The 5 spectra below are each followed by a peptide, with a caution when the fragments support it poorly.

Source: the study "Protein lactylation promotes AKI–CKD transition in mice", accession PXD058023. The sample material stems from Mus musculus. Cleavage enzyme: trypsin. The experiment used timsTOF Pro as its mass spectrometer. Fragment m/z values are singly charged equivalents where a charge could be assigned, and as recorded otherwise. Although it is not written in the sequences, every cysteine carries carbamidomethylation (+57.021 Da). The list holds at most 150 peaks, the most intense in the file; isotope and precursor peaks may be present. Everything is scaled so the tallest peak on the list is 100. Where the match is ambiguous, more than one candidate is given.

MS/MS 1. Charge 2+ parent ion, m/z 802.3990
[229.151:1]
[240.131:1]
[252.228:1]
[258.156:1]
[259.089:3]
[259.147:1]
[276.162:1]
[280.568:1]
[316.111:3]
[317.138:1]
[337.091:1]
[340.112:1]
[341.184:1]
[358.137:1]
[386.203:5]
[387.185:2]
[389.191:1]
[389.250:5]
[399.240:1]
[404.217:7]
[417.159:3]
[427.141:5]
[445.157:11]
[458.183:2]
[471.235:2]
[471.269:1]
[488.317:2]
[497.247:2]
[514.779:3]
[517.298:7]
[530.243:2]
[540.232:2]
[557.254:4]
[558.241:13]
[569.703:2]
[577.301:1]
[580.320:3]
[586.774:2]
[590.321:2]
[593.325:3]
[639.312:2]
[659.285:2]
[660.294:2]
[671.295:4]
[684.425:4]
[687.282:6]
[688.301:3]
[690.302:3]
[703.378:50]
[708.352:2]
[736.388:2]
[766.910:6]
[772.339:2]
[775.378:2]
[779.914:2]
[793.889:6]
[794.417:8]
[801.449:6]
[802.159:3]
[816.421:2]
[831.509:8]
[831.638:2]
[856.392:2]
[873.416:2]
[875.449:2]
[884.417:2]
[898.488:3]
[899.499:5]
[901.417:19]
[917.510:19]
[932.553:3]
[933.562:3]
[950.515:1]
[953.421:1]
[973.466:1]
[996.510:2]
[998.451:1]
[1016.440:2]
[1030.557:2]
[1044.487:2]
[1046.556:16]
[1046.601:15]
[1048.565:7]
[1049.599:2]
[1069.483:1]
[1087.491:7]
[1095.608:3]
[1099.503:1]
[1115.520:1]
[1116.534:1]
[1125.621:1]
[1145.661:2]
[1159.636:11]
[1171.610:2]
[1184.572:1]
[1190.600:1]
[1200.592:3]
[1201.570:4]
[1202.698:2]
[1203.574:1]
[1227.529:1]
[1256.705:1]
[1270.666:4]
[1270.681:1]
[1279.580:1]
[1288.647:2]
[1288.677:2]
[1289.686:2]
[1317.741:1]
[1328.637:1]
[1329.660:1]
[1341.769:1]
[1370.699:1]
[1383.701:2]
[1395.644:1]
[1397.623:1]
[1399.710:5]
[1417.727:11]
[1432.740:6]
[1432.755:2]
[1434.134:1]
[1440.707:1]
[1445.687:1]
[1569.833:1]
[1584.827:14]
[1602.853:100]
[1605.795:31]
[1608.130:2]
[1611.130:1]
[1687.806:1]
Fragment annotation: 404.217 [y3 +QEK] | 517.298 [y4 +I] | 703.378 [y5 +W] | 917.510 [y6 +K(hib)] | 1046.556 [y7 +E] | 1159.636 [y8 +L] | 580.320 [y8^2+] | 1288.677 [y9 +E] | 1417.727 [y10 +E] | 316.111 [b3 +DAE] | 445.157 [b4 +E] | 558.241 [b5 +L] | 687.282 [b6 +E] | 901.417 [b7 +K(hib)] | 1087.491 [b8 +W] | 1200.592 [b9 +I] | 1328.637 [b10 +Q] | 386.203 [y3-H2O] | 387.185 [y3-NH3] | 899.499 [y6-H2O] | 514.779 [y7-H2O^2+] | 1270.666 [y9-H2O] | 1399.710 [y10-H2O] | 427.141 [b4-H2O] | 540.232 [b5-H2O] | 1069.483 [b8-H2O] | 417.159 [a4] | 530.243 [a5] | 659.285 [a6] | 873.416 [a7] | 793.889 [precursor-NH3^2+] | 1289.686 [y9 iso1]
Assignment: DAEELEK(hib)WIQEK
Certainty: fairly confident
Error: +3.6 ppm; Intensity explained: 41%; Taxon: Mus musculus

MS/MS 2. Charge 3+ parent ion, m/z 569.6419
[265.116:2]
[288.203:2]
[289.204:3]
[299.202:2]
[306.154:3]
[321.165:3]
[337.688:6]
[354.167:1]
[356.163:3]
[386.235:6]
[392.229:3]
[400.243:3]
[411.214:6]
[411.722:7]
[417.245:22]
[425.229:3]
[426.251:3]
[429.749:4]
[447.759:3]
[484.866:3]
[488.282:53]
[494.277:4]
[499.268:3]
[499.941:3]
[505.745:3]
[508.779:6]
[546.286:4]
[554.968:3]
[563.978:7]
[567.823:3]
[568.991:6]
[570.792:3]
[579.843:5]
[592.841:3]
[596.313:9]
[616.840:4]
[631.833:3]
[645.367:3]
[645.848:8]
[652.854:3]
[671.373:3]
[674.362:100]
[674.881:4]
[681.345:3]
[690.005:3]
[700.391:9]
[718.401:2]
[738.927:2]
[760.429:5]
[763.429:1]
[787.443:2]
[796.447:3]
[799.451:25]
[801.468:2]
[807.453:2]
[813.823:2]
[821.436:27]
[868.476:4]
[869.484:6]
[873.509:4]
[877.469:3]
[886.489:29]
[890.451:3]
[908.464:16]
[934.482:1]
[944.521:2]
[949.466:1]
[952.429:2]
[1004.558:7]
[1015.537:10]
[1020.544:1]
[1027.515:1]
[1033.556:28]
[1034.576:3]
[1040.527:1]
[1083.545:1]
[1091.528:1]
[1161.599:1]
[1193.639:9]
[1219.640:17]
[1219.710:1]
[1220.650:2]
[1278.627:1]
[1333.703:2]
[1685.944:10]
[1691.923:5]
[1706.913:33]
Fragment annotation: 288.203 [y2 +LR] | 417.245 [y3 +E] | 488.282 [y4 +A] | 674.362 [y5 +W] | 337.688 [y5^2+] | 821.436 [y6 +F] | 411.214 [y6^2+] | 908.464 [y7 +S] | 700.391 [b5] | 799.451 [b6 +V] | 886.489 [b7 +S] | 1033.556 [b8 +F] | 1219.640 [b9 +W] | 645.848 [b10^2+ +A] | 890.451 [y7-H2O] | 1333.703 [y10-NH3] | 868.476 [b7-H2O] | 1015.537 [b8-H2O] | 563.978 [precursor-NH3^3+] | 1706.913 [precursor] | 1220.650 [b9 iso1]
Assignment: LKDK(hib)EVSFWAELR
Certainty: tentative
Other contenders: LK(hib)DKEVSFWAELR (doubtful)
Positional isomers that this scan does not fully resolve.
Taxon: Mus musculus

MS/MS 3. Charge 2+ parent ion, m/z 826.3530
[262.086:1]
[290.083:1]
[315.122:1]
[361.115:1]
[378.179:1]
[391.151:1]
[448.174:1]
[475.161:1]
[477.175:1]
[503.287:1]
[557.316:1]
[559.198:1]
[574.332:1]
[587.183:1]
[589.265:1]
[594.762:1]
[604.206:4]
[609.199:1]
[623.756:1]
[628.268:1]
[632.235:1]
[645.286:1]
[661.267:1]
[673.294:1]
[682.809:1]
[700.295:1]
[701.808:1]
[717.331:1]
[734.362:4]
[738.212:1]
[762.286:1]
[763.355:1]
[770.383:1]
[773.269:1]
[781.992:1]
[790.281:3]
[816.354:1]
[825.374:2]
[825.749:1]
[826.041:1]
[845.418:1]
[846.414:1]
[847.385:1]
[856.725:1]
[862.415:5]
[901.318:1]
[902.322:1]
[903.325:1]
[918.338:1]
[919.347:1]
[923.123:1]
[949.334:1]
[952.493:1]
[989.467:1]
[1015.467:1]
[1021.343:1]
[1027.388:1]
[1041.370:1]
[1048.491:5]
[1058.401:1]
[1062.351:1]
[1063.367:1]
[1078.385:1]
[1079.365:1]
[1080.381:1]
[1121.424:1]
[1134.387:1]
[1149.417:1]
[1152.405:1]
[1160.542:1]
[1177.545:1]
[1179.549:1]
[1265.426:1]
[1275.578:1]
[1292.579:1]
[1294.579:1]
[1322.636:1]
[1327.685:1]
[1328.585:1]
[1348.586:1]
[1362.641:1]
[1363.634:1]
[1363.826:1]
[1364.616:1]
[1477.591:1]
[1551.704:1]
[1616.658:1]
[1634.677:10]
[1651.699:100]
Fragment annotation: 503.287 [y3 +NK(hib)R] | 574.332 [y4 +A] | 734.362 [y5 +C] | 862.415 [y6 +Q] | 1048.491 [y7 +W] | 1177.545 [y8 +E] | 589.265 [y8^2+] | 1362.641 [y10 +AN] | 290.083 [b2 +CE] | 361.115 [b3 +A] | 475.161 [b4 +N] | 604.206 [b5 +E] | 790.281 [b6 +W] | 918.338 [b7 +Q] | 1078.385 [b8 +C] | 1149.417 [b9 +A] | 1477.591 [b11 +NK(hib)] | 717.331 [y5-NH3] | 673.294 [y10-NH3^2+] | 587.183 [b5-NH3] | 773.269 [b6-NH3] | 901.318 [b7-NH3] | 262.086 [a2] | 762.286 [a6] | 1651.699 [precursor] | 1363.634 [y10 iso1]
Assignment: CEANEWQCANK(hib)R
Certainty: fairly confident
Error: +2.2 ppm; Intensity explained: 81%; Taxon: Mus musculus

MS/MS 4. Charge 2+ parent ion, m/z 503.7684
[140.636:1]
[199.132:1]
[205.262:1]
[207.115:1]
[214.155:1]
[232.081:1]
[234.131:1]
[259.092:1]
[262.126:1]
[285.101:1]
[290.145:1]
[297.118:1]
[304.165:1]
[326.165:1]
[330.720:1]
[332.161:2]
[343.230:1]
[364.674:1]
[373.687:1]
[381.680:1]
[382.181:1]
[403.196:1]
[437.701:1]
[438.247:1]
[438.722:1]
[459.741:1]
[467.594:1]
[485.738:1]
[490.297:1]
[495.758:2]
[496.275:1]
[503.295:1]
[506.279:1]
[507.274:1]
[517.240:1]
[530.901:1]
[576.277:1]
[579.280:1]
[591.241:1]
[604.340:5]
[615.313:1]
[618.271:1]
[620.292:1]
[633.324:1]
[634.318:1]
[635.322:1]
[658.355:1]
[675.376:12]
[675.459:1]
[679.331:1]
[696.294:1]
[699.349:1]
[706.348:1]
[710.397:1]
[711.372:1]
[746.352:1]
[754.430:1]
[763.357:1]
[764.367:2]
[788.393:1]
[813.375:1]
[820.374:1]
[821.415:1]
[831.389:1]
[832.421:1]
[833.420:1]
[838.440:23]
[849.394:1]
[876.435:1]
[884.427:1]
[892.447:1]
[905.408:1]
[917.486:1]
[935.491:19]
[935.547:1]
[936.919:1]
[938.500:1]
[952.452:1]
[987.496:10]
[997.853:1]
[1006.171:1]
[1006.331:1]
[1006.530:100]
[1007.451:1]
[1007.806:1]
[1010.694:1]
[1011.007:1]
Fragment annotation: 490.297 [y3 +TK(hib)R] | 604.340 [y4 +N] | 675.376 [y5 +A] | 838.440 [y6 +Y] | 935.491 [y7 +P] | 332.161 [b3 +APY] | 403.196 [b4 +A] | 517.240 [b5 +N] | 832.421 [b7 +TK(hib)] | 658.355 [y5-NH3] | 821.415 [y6-NH3] | 917.486 [y7-H2O] | 459.741 [y7-NH3^2+] | 304.165 [a3] | 1006.530 [precursor]
Assignment: APYANTK(hib)R
Certainty: fairly confident
Error: -2.1 ppm; Intensity explained: 82%; Taxon: Mus musculus

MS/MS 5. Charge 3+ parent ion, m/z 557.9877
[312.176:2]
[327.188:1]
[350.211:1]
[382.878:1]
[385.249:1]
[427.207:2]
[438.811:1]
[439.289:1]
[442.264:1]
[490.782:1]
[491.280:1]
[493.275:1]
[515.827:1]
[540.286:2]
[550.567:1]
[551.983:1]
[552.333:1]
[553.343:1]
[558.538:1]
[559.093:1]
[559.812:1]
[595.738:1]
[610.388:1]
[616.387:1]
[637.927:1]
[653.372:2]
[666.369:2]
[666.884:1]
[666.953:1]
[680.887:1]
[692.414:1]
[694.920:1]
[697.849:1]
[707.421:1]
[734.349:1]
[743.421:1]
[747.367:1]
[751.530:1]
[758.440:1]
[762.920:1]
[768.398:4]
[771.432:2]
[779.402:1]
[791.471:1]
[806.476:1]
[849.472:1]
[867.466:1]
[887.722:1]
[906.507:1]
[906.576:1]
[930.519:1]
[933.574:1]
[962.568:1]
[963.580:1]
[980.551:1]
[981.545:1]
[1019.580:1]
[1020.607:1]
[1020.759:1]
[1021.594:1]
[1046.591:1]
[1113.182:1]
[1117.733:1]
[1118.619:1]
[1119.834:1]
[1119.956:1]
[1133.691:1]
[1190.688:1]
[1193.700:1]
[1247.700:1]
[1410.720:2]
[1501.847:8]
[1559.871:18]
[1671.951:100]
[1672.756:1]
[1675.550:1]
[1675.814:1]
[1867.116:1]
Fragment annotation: 312.176 [y2 +HR] | 427.207 [y3 +D] | 540.286 [y4 +L] | 653.372 [y5 +L] | 327.188 [y5^2+] | 768.398 [y6 +D] | 867.466 [y7 +V] | 980.551 [y8 +L] | 490.782 [y8^2+] | 666.369 [y10^2+ +K(hib)H] | 1501.847 [y12 +GI] | 692.414 [b6] | 1019.580 [b9 +LVD] | 680.887 [b12^2+ +LLD] | 771.432 [y13-NH3^2+] | 551.983 [precursor-H2O^3+] | 1671.951 [precursor] | 491.280 [y8^2+ iso1]
Assignment: LGGIK(hib)HLVDLLDHR
Certainty: leaning